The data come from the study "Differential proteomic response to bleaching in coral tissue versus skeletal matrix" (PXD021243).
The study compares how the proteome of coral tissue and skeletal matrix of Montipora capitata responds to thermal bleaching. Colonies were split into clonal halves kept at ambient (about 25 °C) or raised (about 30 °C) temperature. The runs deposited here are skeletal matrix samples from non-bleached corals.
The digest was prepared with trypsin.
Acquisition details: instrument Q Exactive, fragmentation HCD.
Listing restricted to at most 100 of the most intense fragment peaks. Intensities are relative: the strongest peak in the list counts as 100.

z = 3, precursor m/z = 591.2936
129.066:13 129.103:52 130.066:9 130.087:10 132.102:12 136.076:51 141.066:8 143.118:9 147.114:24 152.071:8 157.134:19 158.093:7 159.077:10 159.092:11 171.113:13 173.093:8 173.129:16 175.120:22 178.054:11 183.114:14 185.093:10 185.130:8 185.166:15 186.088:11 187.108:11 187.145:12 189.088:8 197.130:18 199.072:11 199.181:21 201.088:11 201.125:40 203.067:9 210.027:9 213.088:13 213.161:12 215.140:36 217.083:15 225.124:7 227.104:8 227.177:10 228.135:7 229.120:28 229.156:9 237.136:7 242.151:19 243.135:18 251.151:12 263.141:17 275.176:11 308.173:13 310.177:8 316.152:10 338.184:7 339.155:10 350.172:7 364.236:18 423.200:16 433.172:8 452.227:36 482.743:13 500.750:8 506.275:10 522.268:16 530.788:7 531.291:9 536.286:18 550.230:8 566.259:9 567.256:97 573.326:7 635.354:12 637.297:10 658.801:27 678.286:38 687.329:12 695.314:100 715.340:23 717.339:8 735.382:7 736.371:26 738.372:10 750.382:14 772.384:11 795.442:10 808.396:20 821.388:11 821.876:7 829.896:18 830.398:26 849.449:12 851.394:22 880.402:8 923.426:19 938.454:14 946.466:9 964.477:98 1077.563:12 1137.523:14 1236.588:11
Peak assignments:
m/z 175.120: y1+ +R
m/z 338.184: y2+ +Y
m/z 452.227: y3+ +N
m/z 567.256: y4+ +D
m/z 695.314: y5+ +Q
m/z 808.396: y6+ +L
m/z 923.426: y7+ +D
m/z 1137.523: y9+ +DV
m/z 1236.588: y10+ +V
m/z 687.329: y11++ +H
m/z 772.384: y13++ +GL
m/z 829.896: y14++ +D
m/z 229.120: b2+ +ID
m/z 536.286: b5+ +GLH
m/z 635.354: b6+ +V
m/z 750.382: b7+ +D
m/z 849.449: b8+ +V
m/z 964.477: b9+ +D
m/z 482.743: b9++
m/z 1077.563: b10+ +L
m/z 158.093: y1-NH3+
m/z 550.230: y4-NH3+
m/z 678.286: y5-NH3+
m/z 339.155: y5-H2O++
m/z 821.388: y14-NH3++
m/z 946.466: b9-H2O+
m/z 201.125: a2+
m/z 143.118: internal GL-CO
m/z 171.113: internal GL
m/z 237.136: internal HV
m/z 242.151: internal LQ
m/z 251.151: internal LH
m/z 308.173: internal GLH
m/z 423.200: internal DGLH
m/z 136.076: imm. Y
m/z 830.398: y14++ iso1
Plausible peptides: {"IDGLHVDVDLQDNYR": "99%"}
Modified residues: none; Monoisotopic mass: 1770.8537 Da; Precursor error: +3.0 ppm; Cleavages seen: 13 of 14; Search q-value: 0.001; Observed mass: 1770.859 Da; Termini: one end was not made by the enzyme; Order not fixed by the main ion series: G3-L4